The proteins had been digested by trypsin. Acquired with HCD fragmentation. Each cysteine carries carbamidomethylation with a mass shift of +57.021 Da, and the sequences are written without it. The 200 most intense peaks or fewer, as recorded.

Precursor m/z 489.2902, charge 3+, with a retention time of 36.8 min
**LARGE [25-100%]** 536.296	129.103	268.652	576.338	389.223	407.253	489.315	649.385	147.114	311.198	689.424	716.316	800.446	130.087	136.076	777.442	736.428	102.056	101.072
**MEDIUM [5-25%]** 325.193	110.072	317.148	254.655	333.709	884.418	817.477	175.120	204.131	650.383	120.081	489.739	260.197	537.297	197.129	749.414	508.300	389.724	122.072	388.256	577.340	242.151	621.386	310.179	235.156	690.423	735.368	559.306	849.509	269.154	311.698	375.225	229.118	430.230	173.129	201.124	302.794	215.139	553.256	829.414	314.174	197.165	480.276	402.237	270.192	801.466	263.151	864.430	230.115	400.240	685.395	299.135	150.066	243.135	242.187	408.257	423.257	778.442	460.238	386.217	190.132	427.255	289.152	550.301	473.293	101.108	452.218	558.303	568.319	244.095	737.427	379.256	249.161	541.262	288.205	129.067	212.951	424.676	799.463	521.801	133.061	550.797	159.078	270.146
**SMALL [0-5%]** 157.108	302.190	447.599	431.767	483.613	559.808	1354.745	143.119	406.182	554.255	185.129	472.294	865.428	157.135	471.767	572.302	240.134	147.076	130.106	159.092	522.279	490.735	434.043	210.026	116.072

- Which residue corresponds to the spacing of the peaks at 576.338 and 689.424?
  Measured gap 113.086 versus residue mass 113.084: a match to leucine or isoleucine (L/I).

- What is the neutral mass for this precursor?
  Result 1464.849 Da; calc: (m/z − 1.00728) × 3.

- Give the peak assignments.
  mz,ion
147.11,y1
260.20,y2
388.26,y4
576.34,y6
689.42,y7
817.48,y8
270.19,b2
407.25,b3
204.13,b3++
536.30,b4
268.65,b4++
649.39,b5
325.19,b5++
777.44,b6
389.22,b6++
568.32,b10++
129.10,y1-H2O
130.09,y1-NH3
242.19,y2-H2O
559.31,y6-NH3
799.46,y8-H2O
800.45,y8-NH3
400.24,y8-H2O++
521.80,y10-NH3++
480.28,b8-H2O++
379.26,a3
508.30,a4
621.39,a5
483.61,parent-NH3+++
129.07,internal GA
157.14,internal AI-CO
159.08,internal TG
173.13,internal IS-CO
185.13,internal AI
201.12,internal IS
215.14,internal EI-CO
230.12,internal TGA
242.15,internal IQ
243.14,internal EI
317.15,internal STGA
430.23,internal QIST
101.07,immonium Q
101.11,immonium K
102.06,immonium E
110.07,immonium H
130.11,y1-H2O M+1
269.15,b4++ M+1
389.72,b6++ M+1
408.26,b3 M+1
537.30,b4 M+1
577.34,y6 M+1
650.38,b5 M+1
690.42,y7 M+1
778.44,b6 M+1

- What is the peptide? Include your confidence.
  * RLHEIQISTGAIK, probability 99%

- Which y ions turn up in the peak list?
  y1, y2, y4, y6, y7 and y8.

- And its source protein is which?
  BMP/retinoic acid-inducible neural-specific protein 1 (Brinp1, Q920P3, Mus musculus), residues 181 to 193; number of other genes with the same peptide: 1.